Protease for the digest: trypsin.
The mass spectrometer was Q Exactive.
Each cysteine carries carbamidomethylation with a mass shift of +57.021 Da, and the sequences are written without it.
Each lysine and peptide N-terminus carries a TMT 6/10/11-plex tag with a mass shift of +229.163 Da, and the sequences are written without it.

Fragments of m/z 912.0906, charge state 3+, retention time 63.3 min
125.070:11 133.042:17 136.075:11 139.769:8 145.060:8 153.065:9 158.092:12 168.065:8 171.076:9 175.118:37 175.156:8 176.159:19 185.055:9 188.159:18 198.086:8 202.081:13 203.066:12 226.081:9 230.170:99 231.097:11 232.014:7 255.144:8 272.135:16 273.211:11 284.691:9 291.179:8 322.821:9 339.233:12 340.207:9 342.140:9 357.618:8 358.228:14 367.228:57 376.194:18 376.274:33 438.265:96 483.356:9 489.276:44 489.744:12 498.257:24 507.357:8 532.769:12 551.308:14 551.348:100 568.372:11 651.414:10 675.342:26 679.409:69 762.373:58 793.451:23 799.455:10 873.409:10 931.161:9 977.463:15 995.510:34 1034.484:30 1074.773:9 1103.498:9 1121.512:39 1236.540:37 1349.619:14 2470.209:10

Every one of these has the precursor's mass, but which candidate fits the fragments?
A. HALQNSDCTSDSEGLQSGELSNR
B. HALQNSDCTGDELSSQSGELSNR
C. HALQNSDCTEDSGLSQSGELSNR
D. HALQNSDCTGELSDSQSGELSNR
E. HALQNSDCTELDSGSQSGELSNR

E: HALQNSDCTELDSGSQSGELSNR.

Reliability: 99%
Fragment assignments:
133.042: immonium C(cam)
145.060: SG internal
158.092: y1-NH3
175.118: y1
185.055: SD-H2O internal
202.081: NS internal
203.066: SD internal
230.170: cleaved tag
231.097: TE internal
272.135: y2-NH3
339.233: a1
340.207: b4 2+
367.228: b1
376.194: y3
438.265: b2
489.276: y4
489.744: b7-NH3 2+
498.257: b7 2+
551.348: b3
651.414: a4
675.342: y6
679.409: b4
762.373: y7
793.451: b5
873.409: y8-NH3
977.463: y9
995.510: b7
1034.484: y10
1103.498: y11-H2O
1121.512: y11
1236.540: y12
1349.619: y13